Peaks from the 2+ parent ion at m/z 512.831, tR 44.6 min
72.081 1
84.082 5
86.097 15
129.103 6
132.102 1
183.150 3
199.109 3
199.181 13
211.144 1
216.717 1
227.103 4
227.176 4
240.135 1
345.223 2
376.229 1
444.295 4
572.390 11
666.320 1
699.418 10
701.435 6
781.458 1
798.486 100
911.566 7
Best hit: ILPEKVARV 99%
Monoisotopic mass: 1023.6441 Da
Share of listed intensity explained: 89%
Bond coverage: 6 of 8
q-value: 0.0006
From protein: Serine/threonine-protein kinase ULK3 (ULK3, Q6PHR2)
Species: Homo sapiens
Observed mass: 1023.647 Da
Fragment annotation: imm V = 72.081, imm K-NH3 = 84.082, imm L/I = 86.097, internal LP-CO = 183.150, internal PE-CO = 199.109, a_2 = 199.181, internal LP = 211.144, internal PE = 227.103, b_2 = 227.176, y_3 = 345.223, y_4 = 444.295, y_5 = 572.390, y_6 = 701.435, y_7-NH3 = 781.458, y_7 = 798.486, y_8 = 911.566

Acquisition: Organism: Homo sapiens. Tissue or cell lysis in CHAPS buffer, MHC I immunoprecipitation with W6/32 antibody beads, acid elution, C18 stage-tip peptide isolation; nanoLC-MS/MS on Orbitrap (Q Exactive HF / HF-X), positive mode, data-dependent acquisition. Sample details: extract: MHC class I immunoprecipitated peptides. Digestion: none; peptides measured without protease treatment.